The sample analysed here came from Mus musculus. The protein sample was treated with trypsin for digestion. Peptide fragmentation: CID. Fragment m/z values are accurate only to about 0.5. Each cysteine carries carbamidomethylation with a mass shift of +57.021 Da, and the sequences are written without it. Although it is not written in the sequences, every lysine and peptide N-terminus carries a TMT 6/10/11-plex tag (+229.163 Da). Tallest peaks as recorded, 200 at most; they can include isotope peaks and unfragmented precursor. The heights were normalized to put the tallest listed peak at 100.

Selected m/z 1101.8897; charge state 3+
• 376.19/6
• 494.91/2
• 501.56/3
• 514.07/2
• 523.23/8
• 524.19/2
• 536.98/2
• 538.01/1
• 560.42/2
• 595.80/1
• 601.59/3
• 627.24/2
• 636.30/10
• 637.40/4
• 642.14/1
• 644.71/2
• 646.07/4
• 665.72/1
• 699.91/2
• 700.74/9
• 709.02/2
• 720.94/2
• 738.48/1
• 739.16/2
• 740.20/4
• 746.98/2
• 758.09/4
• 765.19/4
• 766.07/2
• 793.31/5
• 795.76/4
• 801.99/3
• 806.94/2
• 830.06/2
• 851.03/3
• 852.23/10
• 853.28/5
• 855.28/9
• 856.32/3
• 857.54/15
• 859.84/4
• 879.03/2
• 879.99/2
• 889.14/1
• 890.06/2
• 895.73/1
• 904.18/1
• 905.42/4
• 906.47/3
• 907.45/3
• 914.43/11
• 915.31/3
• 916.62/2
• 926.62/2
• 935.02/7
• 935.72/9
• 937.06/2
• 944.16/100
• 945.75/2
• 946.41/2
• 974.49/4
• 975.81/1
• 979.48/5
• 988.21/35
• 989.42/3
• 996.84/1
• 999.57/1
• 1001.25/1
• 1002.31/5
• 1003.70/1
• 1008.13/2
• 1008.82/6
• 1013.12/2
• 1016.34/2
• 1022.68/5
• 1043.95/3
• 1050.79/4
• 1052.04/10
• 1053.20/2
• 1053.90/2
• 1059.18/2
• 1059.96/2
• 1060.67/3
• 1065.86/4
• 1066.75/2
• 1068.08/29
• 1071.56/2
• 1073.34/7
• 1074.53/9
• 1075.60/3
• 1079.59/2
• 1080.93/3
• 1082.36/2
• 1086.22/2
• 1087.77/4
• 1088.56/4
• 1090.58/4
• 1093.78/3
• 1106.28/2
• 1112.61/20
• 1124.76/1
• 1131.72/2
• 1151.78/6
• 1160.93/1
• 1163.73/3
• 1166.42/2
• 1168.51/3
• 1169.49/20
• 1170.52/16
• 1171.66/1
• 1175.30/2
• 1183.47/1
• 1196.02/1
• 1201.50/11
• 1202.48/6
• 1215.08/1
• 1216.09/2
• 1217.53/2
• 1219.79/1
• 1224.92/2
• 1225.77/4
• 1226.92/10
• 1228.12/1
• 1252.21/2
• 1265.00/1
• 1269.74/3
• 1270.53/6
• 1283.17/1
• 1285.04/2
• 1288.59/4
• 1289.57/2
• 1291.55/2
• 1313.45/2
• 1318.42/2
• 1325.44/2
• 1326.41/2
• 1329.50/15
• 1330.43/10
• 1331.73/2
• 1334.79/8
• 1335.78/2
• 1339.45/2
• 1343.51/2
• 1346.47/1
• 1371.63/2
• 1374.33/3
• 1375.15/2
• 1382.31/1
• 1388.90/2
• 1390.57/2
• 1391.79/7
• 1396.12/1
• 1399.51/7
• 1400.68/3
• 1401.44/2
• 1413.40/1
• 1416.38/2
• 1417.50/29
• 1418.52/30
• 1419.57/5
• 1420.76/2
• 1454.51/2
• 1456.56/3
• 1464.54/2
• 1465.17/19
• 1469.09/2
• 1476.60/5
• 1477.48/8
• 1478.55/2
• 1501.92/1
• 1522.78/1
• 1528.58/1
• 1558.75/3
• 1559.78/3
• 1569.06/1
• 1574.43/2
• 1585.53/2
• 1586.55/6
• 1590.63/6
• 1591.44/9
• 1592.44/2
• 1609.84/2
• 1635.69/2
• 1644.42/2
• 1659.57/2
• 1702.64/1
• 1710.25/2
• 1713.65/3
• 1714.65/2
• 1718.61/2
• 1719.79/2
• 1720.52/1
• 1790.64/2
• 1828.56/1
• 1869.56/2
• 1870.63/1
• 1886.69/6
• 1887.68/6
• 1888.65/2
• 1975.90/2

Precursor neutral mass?
3302.647 Da = 3 × (m/z − 1.00728).

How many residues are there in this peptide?
The peptide has 24 residues.

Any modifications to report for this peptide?
Negative.

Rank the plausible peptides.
{"HFLLDFAQSEPAQNFCGPYSELFK": "99%"}

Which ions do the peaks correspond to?
y(14)++ 944.16 | b(15)++ 988.21 | b(10) isotope 1418.52 | b(10) 1417.50 | b(16)++ 1068.08 | y(8) 1169.49 | y(7) 1112.61 | b(23)++ 1465.17 | y(8) isotope 1170.52 | y(9) 1329.50 | b(13)++ 857.54 | b(14)++ 914.43 | b(8) 1201.50 | y(3) 636.30 | y(16)++ 1052.04 | y(9) isotope 1330.43 | y(5) 852.23 | b(19)++ 1226.92 | b(5) 855.28 | b(21)++ 1334.79 | y(2) 523.23 | y(1) 376.19 | y(11) 1590.63 | y(14) isotope 1887.68 | b(8) isotope 1202.48 | y(14) 1886.69 | y(10) 1476.60 | b(12)++ 793.31 | y(5) isotope 853.28 | b(9) 1288.59 | y(12)++ 859.84 | y(3) isotope 637.40 | b(5) isotope 856.32 | b(13) 1713.65 | b(3) 627.24 | y(19)++ 1224.92 | b(2) 514.07 | b(9) isotope 1289.57 | b(13) isotope 1714.65 | y(2) isotope 524.19

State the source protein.
Zinc finger ZZ-type and EF-hand domain-containing protein 1 (Zzef1, Q5SSH7), residues 1289 to 1312.